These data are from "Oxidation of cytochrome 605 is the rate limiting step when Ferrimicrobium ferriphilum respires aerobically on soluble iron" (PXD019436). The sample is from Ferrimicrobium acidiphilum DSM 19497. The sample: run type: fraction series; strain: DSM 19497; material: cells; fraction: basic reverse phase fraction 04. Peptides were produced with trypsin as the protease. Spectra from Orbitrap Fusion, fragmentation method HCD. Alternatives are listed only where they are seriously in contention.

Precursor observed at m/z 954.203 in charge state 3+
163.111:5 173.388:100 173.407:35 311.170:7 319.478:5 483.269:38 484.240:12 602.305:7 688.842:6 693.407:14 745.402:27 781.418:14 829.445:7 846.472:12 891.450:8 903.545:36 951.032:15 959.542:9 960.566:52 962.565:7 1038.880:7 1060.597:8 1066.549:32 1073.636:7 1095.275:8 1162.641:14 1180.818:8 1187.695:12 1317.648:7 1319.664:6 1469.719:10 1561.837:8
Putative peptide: TPEGVPLGSDIPVNLAINLGPLPLPPGGR
Confidence in the match: 90%
PTMs: none; Molecular formula: C130H214N34O38; Bonds covered: 7 of 28; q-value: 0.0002; Protein match: Uncharacterized protein (FEAC_01460, A0A0D8FYK0); Residues: 61-89; Organism: Ferrimicrobium acidiphilum; Neutral mass: 2859.587 Da; Cleavage: one end was not made by the enzyme; Order not shown by the fragments: T1-V5, P6-I11, P12-I17, N18-L19, P21-L22, P23-L24, P25-R29
Explained peaks:
  483.269 y5
  693.407 y7
  903.545 y9
  960.566 y10
  1187.695 y12
  484.240 b5
  1066.549 b11
  311.170 int. PVN